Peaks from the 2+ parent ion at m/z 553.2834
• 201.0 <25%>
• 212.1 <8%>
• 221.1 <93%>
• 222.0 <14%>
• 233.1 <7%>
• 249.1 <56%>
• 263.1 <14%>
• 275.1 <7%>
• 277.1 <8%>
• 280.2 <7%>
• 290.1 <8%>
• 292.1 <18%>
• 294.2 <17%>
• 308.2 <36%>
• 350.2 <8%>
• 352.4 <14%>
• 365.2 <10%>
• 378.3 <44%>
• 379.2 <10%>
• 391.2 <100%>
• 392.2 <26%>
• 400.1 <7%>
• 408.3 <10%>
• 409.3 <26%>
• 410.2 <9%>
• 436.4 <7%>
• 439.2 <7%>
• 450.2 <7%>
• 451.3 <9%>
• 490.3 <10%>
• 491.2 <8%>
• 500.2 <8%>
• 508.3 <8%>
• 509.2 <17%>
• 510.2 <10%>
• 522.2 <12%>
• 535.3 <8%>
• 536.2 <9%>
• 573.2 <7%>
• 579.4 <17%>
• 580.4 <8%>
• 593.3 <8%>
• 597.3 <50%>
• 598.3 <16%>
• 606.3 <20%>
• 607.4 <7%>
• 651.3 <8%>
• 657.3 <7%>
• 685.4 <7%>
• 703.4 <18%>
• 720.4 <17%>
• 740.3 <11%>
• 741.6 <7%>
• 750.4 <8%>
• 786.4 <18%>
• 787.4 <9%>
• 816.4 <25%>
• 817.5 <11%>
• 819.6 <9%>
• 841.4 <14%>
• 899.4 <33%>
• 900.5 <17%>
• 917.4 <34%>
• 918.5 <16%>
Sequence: TFEMPPLTVA, probability 0.99
Modifications: none
Chemical formula: C51H80N10O15S
Error: -0.3 ppm
Matched intensity: 47%
Bonds covered: 7 of 9
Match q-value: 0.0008
Observed mass: 1104.552 Da
Interpreted peaks:
a2 221.1
b2 249.1
y3 290.1
a3 350.2
b3 378.3
b3+i 379.2
y5 500.2
b4 509.2
y6-H2O 579.4
y6-H2O+i 580.4
y6 597.3
y6+i 598.3
b5 606.3
b5+i 607.4
b6-H2O 685.4
b6 703.4
b7 816.4
b7+i 817.5
b8-H2O 899.4
b8-H2O+i 900.5
b8 917.4
b8+i 918.5

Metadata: Species of origin: Arabidopsis thaliana. The sample: genotype: DCS6 overexpression (YFP tag); treatment: immunoprecipitation bait DCS6 (YFP tag). Digestion was done with trypsin. Precursors were fragmented using HCD; instrument: Orbitrap Fusion. Fragment tolerance: 0.5 m/z.